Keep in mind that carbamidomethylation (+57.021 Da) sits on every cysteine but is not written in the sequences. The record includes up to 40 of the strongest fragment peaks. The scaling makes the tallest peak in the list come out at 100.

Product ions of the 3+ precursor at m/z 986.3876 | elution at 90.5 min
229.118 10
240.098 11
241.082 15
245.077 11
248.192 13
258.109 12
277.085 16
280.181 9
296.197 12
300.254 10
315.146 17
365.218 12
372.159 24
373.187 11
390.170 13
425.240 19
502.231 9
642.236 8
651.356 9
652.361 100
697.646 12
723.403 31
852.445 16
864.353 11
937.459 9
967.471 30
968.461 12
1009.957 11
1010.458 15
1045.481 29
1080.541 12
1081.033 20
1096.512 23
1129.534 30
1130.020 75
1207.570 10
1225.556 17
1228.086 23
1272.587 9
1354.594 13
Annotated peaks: y5 652.361, y6 723.403, y8 967.471, b3-H2O 372.159, y9 1096.512, y10 1225.556, b2 277.085, y7 852.445, y11 1354.594, b3 390.170, int(EQ) 258.109, int(EQ-H2O) 240.098, b7 864.353, int(ED) 245.077, int(PFQ) 373.187, int(PFQE) 502.231, y2 280.181
Proposed sequence: EM(ox)LMEDVGS(ph)EEEQEEEDEAPFQEK(+4) (high)
Chemical formula: C117H174[2H]4N27O56PS2
Calculated monoisotopic mass: 2956.1341 Da
Precursor error: +2.3 ppm
Intensity explained: 48%
Cleavages seen: 11 of 23
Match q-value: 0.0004

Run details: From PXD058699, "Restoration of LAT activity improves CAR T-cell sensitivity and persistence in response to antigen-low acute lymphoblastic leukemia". Source species: Homo sapiens. The sample: strain: Jurkat (CD22BBz CAR clone) co-incubated with NALM6; material: cells; time: 15 min co-incubation; extract: phosphopeptides (TiO2 and Fe-NTA enrichment); fraction: high pH fraction 5. Protease used: trypsin. Measured on Q Exactive HF-X (HCD).